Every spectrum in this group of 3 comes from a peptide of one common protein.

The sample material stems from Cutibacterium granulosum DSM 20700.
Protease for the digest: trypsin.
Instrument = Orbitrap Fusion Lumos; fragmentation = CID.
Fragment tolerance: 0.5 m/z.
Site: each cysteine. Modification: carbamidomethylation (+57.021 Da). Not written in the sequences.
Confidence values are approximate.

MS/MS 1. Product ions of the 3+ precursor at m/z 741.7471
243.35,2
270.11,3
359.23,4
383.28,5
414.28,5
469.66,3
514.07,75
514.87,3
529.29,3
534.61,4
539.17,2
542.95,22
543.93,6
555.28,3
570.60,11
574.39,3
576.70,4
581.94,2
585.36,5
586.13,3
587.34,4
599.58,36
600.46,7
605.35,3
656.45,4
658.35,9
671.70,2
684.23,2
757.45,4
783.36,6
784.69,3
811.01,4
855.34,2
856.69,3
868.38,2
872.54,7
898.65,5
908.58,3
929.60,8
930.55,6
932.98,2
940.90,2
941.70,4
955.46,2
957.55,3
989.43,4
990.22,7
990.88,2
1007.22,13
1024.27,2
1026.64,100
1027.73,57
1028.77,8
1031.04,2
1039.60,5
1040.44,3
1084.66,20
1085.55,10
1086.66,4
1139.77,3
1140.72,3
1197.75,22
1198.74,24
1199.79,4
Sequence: SAALANKELGELPGDVADLIVK (very high)
Ion assignments: [(359.23, "y3"), (414.28, "b5"), (514.07, "y10^2"), (542.95, "b11^2"), (570.60, "y11^2"), (587.34, "y5"), (599.58, "b12^2"), (656.45, "b7"), (658.35, "y6"), (784.69, "y15^2"), (872.54, "y8"), (898.65, "b9"), (929.60, "y9"), (930.55, "y9+i"), (1026.64, "y10"), (1027.73, "y10+i"), (1084.66, "b11"), (1085.55, "b11+i"), (1139.77, "y11"), (1197.75, "b12")]

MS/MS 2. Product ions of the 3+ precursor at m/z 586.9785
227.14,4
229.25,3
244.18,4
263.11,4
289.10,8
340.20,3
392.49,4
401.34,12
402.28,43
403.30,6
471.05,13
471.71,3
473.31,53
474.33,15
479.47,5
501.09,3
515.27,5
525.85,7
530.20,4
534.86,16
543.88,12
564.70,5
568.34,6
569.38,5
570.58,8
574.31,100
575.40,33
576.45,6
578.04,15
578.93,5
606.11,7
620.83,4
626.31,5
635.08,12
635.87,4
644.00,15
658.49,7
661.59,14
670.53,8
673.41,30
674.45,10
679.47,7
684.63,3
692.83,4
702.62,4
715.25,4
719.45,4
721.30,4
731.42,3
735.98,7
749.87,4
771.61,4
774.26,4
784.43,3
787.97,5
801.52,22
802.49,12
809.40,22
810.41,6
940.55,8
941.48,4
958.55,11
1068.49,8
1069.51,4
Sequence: ENLDKNLMQVTALNR (very high)
Ion assignments: [(244.18, "b2"), (289.10, "y2"), (340.20, "b3-17"), (401.34, "y7^2"), (402.28, "y3"), (403.30, "y3+i"), (473.31, "y4"), (474.33, "y4+i"), (534.86, "b9-18^2"), (543.88, "b9^2"), (574.31, "y5"), (575.40, "y5+i"), (635.08, "b11-18^2"), (644.00, "b11^2"), (670.53, "b12-18^2"), (673.41, "y6"), (674.45, "y6+i"), (679.47, "b12^2"), (735.98, "b13^2"), (801.52, "y7"), (802.49, "y7+i"), (809.40, "b7-18"), (940.55, "b8-18"), (958.55, "b8"), (1068.49, "b9-18")]

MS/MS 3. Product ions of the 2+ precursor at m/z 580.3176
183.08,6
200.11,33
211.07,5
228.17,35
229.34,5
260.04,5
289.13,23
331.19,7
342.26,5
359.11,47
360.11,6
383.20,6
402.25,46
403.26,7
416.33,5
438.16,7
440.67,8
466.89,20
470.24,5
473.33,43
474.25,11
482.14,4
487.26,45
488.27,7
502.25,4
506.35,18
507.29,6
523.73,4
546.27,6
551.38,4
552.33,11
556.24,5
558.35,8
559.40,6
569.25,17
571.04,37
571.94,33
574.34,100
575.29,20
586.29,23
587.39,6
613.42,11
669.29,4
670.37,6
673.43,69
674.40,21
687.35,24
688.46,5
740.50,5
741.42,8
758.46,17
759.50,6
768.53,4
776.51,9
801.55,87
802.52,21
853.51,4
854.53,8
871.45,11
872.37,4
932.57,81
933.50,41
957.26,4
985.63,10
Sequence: NLMQVTALNR (very high)
Ion assignments: [(200.11, "a2"), (211.07, "b2-17"), (228.17, "b2"), (289.13, "y2"), (331.19, "a3"), (342.26, "b3-17"), (359.11, "b3"), (360.11, "b3+i"), (402.25, "y3"), (403.26, "y3+i"), (466.89, "y8^2"), (470.24, "b4-17"), (473.33, "y4"), (474.25, "y4+i"), (487.26, "b4"), (488.27, "b4+i"), (556.24, "y5-18"), (558.35, "a5"), (569.25, "b5-17"), (571.04, "p-18^2"), (574.34, "y5"), (575.29, "y5+i"), (586.29, "b5"), (587.39, "b5+i"), (669.29, "b6-18"), (670.37, "b6-17"), (673.43, "y6"), (674.40, "y6+i"), (687.35, "b6"), (688.46, "b6+i"), (740.50, "b7-18"), (741.42, "b7-17"), (758.46, "b7"), (759.50, "b7+i"), (801.55, "y7"), (802.52, "y7+i"), (853.51, "b8-18"), (854.53, "b8-17"), (871.45, "b8"), (872.37, "b8+i"), (932.57, "y8"), (933.50, "y8+i"), (985.63, "b9")]

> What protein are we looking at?
Fumarate hydratase class II (fumC, U1FE75).

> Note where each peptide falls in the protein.
SAALANKELGELPGDVADLIVK (56-77), ENLDKNLMQVTALNR (402-416), NLMQVTALNR (407-416).

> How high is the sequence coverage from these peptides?
37 of 469 residues, which is 8%.